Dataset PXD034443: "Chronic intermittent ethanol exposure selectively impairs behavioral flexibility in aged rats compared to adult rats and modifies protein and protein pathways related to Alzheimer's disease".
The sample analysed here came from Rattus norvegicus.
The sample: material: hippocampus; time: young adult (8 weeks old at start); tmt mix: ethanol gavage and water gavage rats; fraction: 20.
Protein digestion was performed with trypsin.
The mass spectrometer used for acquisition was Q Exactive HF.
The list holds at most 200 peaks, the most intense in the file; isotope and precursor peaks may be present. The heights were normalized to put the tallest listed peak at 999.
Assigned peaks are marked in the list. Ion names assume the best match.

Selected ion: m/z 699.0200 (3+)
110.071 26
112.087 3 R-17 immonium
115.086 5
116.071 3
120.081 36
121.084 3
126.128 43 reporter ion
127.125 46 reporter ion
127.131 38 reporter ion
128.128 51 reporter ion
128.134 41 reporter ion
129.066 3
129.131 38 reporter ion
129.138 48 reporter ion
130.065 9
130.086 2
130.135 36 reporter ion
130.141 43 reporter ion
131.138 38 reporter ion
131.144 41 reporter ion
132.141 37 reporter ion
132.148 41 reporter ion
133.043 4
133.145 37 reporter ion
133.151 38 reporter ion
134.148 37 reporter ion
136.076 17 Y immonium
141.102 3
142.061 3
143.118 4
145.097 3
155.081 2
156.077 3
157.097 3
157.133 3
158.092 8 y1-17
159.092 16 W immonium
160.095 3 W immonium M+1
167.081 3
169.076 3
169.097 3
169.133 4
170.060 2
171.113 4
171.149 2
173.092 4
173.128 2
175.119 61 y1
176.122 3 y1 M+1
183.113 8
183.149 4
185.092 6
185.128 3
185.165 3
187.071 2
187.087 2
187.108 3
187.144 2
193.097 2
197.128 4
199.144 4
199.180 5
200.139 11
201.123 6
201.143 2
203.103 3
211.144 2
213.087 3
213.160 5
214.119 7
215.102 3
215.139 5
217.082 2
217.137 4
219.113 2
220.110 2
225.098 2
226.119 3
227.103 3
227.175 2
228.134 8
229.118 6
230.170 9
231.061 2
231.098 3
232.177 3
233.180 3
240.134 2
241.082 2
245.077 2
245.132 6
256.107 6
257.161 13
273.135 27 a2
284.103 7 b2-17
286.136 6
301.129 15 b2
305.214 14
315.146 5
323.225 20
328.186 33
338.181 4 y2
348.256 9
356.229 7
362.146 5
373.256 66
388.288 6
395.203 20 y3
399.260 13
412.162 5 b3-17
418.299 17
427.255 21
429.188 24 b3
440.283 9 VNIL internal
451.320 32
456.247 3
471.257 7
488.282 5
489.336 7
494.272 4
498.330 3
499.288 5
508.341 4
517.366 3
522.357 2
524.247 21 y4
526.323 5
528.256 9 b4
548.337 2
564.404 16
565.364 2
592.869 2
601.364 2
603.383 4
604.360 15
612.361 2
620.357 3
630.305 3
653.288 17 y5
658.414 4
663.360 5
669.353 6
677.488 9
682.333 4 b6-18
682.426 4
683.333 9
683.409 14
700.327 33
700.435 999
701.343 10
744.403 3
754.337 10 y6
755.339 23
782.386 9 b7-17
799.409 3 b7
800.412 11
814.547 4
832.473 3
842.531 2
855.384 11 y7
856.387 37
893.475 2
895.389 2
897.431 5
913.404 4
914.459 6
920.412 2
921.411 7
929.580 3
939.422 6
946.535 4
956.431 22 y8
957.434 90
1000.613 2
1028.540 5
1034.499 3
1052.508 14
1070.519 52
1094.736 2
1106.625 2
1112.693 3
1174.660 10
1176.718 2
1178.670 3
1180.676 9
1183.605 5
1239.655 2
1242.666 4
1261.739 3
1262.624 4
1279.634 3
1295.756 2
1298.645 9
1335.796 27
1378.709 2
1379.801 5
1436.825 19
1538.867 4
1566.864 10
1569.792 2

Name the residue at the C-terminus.
Arginine, written R.

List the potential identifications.
#1 NWQVTAVNILTTTEEGYR [0.99]

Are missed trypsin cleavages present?
Zero.

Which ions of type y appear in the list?
y1, y2, y3, y4, y5, y6, y7 and y8.

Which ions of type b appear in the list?
b2, b3, b4 and b7.

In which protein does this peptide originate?
Glutamate receptor 1 (Gria1, P19490), residues 169 to 186.